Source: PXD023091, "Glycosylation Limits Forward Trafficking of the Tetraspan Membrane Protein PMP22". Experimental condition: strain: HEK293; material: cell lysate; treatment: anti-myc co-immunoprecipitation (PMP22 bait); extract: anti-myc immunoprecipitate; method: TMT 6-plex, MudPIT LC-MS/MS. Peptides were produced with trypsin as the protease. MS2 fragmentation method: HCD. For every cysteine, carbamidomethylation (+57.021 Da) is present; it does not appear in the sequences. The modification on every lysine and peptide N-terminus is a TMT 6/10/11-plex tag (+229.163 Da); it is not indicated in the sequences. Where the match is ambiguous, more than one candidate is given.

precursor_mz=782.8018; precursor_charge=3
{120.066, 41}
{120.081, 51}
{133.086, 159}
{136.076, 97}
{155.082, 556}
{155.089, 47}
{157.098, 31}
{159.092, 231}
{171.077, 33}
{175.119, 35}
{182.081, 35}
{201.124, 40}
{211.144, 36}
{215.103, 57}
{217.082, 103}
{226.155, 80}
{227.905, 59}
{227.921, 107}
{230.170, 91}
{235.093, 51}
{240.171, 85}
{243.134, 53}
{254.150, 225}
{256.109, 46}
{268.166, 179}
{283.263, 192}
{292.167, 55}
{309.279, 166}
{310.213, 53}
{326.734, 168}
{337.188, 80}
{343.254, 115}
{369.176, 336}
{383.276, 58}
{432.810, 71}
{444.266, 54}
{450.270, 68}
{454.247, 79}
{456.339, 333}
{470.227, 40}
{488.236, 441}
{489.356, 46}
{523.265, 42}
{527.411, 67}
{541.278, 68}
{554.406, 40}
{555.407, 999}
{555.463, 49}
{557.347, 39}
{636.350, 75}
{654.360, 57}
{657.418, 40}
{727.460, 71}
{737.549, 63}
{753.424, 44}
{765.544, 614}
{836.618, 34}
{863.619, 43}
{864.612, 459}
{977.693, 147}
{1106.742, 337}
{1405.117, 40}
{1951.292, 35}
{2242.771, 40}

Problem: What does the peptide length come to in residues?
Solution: The peptide has 20 residues.

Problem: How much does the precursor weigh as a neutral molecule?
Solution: It is 2345.384 Da, since (m/z − 1.00728) × 3 gives that value.

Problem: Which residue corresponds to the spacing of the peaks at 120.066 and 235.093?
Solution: The observed gap, 115.027, agrees with the residue mass of aspartate (D), 115.027.

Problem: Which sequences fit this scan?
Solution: LLVPLVLEPGLWSLVPGVDT
Match confidence: confident, 99%

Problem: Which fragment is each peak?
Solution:
  555.407 b3
  765.544 b5
  155.082 int. PG
  864.612 b6
  488.236 y5
  1106.742 b8
  369.176 int. PGVD
  456.339 b2
  159.092 immonium W
  254.150 int. VPG
  268.166 int. PGL
  977.693 b7
  343.254 b1
  217.082 y2-H2O
  230.170 tag ion
  454.247 int. PGLW
  541.278 int. PGLWS
  527.411 a3
  737.549 a5
  215.103 int. VD
  654.360 int. PGLWSL
  310.213 int. LVP
  243.134 int. LE
  235.093 y2
  120.066 y1
  470.227 y5-H2O
  201.124 int. SL
  211.144 int. PL
  836.618 a6
  157.098 int. GV

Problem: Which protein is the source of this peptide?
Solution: Mitochondrial dynamics protein MID49 (MIEF2, Q96C03), residues 196 to 215.

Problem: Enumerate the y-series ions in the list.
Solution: y1, y2 and y5.